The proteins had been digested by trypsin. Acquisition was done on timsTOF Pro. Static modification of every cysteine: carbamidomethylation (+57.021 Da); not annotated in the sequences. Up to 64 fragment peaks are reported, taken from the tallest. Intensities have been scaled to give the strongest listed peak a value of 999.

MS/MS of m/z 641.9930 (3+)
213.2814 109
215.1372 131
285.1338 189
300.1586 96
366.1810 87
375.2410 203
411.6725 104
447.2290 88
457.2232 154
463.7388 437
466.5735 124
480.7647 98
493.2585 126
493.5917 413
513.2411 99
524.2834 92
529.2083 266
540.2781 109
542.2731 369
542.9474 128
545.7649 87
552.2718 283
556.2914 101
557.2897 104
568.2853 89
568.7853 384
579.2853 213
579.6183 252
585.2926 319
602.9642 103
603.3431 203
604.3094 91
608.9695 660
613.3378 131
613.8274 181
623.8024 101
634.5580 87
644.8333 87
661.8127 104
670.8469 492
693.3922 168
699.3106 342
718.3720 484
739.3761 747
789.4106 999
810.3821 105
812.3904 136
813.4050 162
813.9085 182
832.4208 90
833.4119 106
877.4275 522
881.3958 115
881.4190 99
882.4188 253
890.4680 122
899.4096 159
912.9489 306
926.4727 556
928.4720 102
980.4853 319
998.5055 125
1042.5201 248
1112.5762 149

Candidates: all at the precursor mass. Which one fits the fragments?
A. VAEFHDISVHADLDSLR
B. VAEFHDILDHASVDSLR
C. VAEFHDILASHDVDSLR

A fits best. Totals of matched b and y ions: 19 for A, 11 for B and 12 for C.

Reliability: almost certain, 99%
Ion assignments:
* 285.1338 = int FH
* 300.1586 = b3
* 366.1810 = int HDI
* 375.2410 = y3
* 447.2290 = b4
* 463.7388 = y8(2+)
* 529.2083 = int EFHD
* 542.2731 = y14(3+)
* 568.2853 = b10(2+)
* 585.2926 = y15(3+)
* 603.3431 = y5
* 608.9695 = y16(3+)
* 613.3378 = y11(2+)
* 670.8469 = y12(2+)
* 699.3106 = b6
* 718.3720 = y6
* 739.3761 = y13(2+)
* 789.4106 = y7
* 812.3904 = b7
* 877.4275 = y15(2+)
* 881.4190 = b8-18
* 899.4096 = b8
* 912.9489 = y16(2+)
* 926.4727 = y8
* 980.4853 = b9-18
* 998.5055 = b9
* 1112.5762 = y10